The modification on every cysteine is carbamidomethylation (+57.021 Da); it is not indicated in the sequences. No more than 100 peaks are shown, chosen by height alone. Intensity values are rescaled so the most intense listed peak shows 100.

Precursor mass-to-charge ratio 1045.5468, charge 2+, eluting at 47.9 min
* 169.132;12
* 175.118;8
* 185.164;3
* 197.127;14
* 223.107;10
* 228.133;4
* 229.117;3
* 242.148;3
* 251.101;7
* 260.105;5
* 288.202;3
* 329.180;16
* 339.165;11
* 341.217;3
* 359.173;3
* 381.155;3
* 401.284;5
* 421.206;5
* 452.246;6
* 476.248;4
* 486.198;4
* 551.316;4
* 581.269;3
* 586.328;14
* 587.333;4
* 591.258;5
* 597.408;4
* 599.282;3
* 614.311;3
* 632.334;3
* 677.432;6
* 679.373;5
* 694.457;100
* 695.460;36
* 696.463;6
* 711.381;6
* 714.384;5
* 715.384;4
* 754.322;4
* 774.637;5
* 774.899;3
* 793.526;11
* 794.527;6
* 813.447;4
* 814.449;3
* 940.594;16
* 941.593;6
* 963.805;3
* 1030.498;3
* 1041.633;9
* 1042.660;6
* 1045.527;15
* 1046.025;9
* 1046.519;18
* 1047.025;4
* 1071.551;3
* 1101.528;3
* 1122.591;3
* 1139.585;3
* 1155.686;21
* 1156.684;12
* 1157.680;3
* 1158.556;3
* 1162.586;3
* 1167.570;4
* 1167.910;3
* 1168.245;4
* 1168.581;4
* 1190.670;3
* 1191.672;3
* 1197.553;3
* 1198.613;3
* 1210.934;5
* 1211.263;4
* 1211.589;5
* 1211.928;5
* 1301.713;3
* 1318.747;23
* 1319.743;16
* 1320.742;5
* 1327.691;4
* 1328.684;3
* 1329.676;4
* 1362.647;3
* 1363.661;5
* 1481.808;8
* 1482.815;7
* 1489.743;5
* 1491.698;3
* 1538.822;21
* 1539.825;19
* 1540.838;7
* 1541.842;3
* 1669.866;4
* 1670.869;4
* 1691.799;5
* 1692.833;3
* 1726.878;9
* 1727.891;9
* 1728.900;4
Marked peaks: 175.12 = y1 +R; 288.20 = y2 +L; 401.28 = y3 +I; 597.41 = y5 +PV; 694.46 = y6 +P; 793.53 = y7 +V; 940.59 = y8 +F; 1041.63 = y9 +T; 1155.69 = y10 +N; 1318.75 = y11 +Y; 1481.81 = y12 +Y; 1538.82 = y13 +G; 1669.87 = y14 +M; 1726.88 = y15 +G; 251.10 = b2 +SY; 421.21 = b4 +IG; 677.43 = y6-NH3; 1301.71 = y11-NH3; 591.26 = b6-H2O; 754.32 = b7-H2O; 223.11 = a2; 169.13 = int. VP-CO; 197.13 = int. VP; 359.17 = int. IGMG; 695.46 = y6+i; 696.46 = y6+2i; 794.53 = y7+i; 941.59 = y8+i; 1156.68 = y10+i; 1157.68 = y10+2i; 1319.74 = y11+i; 1320.74 = y11+2i; 1482.82 = y12+i; 1539.83 = y13+i; 1540.84 = y13+2i; 1541.84 = y13+3i; 1670.87 = y14+i; 1727.89 = y15+i; 1728.90 = y15+2i
Top hit: SYIGMGYYNTFVPPVILR (99%)
Mods: none | Molecular formula: C100H148N22O25S | Calculated mass: 2089.0707 Da | Mass error: +4.0 ppm | Explained intensity: 61% | Backbone bonds with an ion: 15 of 17 | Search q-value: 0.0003 | Neutral mass: 2089.079 Da

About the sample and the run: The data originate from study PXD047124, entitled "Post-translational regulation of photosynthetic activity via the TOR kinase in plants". The material is from Nicotiana benthamiana. Proteolysis was carried out with trypsin. The mass spectrometer used was Q Exactive, with HCD as the fragmentation method.